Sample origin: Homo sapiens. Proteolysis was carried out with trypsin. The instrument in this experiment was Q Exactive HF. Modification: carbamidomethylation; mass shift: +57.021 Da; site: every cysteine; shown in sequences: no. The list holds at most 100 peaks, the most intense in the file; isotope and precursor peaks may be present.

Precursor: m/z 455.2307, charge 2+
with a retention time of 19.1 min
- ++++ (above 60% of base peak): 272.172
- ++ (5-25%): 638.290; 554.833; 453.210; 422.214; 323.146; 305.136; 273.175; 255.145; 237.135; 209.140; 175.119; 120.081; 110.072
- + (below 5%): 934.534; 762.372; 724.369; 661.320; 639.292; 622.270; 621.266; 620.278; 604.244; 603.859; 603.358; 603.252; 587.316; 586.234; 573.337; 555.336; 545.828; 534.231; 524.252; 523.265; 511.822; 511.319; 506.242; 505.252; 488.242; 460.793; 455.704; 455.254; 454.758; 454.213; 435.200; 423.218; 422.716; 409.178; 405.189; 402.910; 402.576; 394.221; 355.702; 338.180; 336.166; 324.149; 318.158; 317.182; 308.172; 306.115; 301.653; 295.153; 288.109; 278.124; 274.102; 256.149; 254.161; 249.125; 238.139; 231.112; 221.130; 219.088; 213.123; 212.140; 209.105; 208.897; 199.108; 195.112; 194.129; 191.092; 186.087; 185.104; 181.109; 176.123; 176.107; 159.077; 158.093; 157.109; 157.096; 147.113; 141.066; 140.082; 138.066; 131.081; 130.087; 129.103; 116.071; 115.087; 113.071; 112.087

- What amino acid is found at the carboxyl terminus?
  R = arginine.

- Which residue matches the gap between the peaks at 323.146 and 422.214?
  The gap comes to 99.068. The residue that fits is valine (V), residue mass 99.068.

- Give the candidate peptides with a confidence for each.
  NAHVTDPR
P(correct): 98%
Other possibilities: none found

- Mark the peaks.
  110.07 H immonium, 112.09 R-17 immonium, 157.11 y1-18, 158.09 a2, 175.12 y1, 176.12 y1 isotope, 181.11 int(AH-28), 186.09 b2, 209.11 int(AH), 209.14 int(HV-28), 237.14 int(HV), 238.14 int(HV) isotope, 254.16 y2-18, 255.15 y2-17, 256.15 y2-17 isotope, 272.17 y2, 273.18 y2 isotope, 295.15 a3, 305.14 b3-18, 308.17 int(AHV), 323.15 b3, 324.15 b3 isotope, 338.18 int(HVT), 394.22 a4, 405.19 b4-17, 422.21 b4, 423.22 b4 isotope, 453.21 int(HVTD), 454.21 int(HVTD) isotope, 488.24 y4, 505.25 b5-18, 523.27 b5, 587.32 y5, 620.28 b6-18, 621.27 b6-17, 622.27 b6-17 isotope, 638.29 b6, 639.29 b6 isotope, 724.37 y6

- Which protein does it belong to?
  NADH dehydrogenase [ubiquinone] 1 alpha subcomplex subunit 6 (NDUFA6, P56556), residues 70 to 77.

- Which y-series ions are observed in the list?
  y1, y2, y4, y5 and y6.

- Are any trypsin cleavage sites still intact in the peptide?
  No missed cleavages.